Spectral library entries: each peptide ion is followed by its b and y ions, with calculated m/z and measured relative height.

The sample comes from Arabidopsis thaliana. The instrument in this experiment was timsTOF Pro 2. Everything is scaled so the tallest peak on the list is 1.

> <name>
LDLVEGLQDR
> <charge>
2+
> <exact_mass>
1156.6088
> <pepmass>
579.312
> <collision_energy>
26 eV
| mz | I | assignment |
| --- | --- | --- |
| 342.202 | 1.000 | b3 |
| 441.271 | 0.788 | b4 |
| 588.310 | 0.500 | y5 |
| 717.353 | 0.742 | y6 |
| 816.421 | 0.917 | y7 |
| 929.505 | 0.515 | y8 |
| 1044.532 | 0.576 | y9 |
$$$$

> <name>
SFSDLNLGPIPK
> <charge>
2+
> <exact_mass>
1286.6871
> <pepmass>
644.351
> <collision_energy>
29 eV
| mz | I | assignment |
| --- | --- | --- |
| 235.108 | 0.513 | b2 |
| 244.166 | 0.717 | y2 |
| 454.302 | 0.588 | y4 |
| 511.324 | 0.647 | y5 |
| 624.408 | 0.583 | y6 |
| 664.294 | 1.000 | b6 |
| 738.451 | 0.364 | y7 |
| 777.378 | 0.225 | b7 |
| 834.399 | 0.502 | b8 |
| 851.535 | 0.358 | y8 |
| 966.562 | 0.722 | y9 |
| 1044.536 | 0.535 | b10 |
| 1053.594 | 0.315 | y10 |
$$$$

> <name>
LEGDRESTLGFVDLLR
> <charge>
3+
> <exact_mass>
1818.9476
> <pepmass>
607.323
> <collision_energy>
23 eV
| mz | I | assignment |
| --- | --- | --- |
| 401.287 | 0.393 | y3 |
| 415.182 | 1.000 | b4 |
| 444.707 | 0.787 | b8^2 |
| 516.314 | 0.420 | y4 |
| 517.306 | 0.333 | y9^2 |
| 603.293 | 0.827 | b11^2 |
| 615.382 | 0.820 | y5 |
| 762.451 | 0.547 | y6 |
| 787.358 | 0.680 | b7 |
| 789.418 | 0.567 | y14^2 |
| 819.472 | 0.760 | y7 |
| 853.939 | 0.633 | y15^2 |
| 888.406 | 0.673 | b8 |
| 932.556 | 0.233 | y8 |
| 1001.490 | 0.420 | b9 |
| 1058.511 | 0.367 | b10 |
$$$$

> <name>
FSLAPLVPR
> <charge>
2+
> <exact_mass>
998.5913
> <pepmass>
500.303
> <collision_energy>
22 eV
| mz | I | assignment |
| --- | --- | --- |
| 419.229 | 0.525 | b4 |
| 484.324 | 0.854 | y4 |
| 581.377 | 1.000 | y5 |
| 652.414 | 0.702 | y6 |
| 765.498 | 0.495 | y7 |
| 852.530 | 0.222 | y8 |
$$$$

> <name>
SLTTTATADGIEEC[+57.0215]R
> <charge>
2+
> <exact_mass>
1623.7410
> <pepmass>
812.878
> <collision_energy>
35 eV
| mz | I | assignment |
| --- | --- | --- |
| 335.150 | 0.845 | y2 |
| 575.304 | 0.945 | b6 |
| 593.235 | 0.827 | y4 |
| 676.351 | 0.391 | b7 |
| 747.388 | 0.809 | b8 |
| 763.340 | 0.609 | y6 |
| 878.367 | 0.636 | y7 |
| 919.437 | 0.709 | b10 |
| 949.404 | 0.300 | y8 |
| 1050.452 | 0.218 | y9 |
| 1121.489 | 1.000 | y10 |
| 1222.537 | 0.409 | y11 |
| 1323.584 | 0.900 | y12 |
$$$$